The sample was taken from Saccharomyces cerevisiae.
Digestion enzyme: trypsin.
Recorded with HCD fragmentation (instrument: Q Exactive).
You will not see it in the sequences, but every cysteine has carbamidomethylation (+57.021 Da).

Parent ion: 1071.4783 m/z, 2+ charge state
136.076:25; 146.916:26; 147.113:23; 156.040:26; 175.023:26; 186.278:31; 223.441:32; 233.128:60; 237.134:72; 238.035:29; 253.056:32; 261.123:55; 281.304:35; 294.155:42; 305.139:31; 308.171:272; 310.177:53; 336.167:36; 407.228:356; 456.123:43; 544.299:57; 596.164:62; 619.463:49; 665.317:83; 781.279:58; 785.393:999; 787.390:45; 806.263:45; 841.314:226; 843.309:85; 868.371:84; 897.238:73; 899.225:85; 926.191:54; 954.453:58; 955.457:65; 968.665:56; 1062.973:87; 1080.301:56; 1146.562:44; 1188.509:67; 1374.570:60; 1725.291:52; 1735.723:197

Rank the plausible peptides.
VHAVHSHADGTSYDEEPYK
Reliability: very strong, 99%
Could also be: none in contention

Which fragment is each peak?
136.076 [imm(Y)]; 147.113 [y1+]; 237.134 [b2+]; 308.171 [b3+]; 310.177 [y2+]; 407.228 [y3+]; 544.299 [b5+]; 665.317 [y5+]; 868.371 [b16++]; 954.453 [b9+]; 955.457 [b9+ 13C]; 1062.973 [parent-NH3++]; 1188.509 [y10+]; 1374.570 [y12+]; 1735.723 [b16+]

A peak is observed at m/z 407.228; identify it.
m/z 407.228 is y3+: the last 3 residues (PYK), charge 1+.

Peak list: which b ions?
b2, b3, b5, b9 and b16.

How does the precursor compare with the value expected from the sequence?
Expected m/z 1071.4798; deviation -1.4 ppm.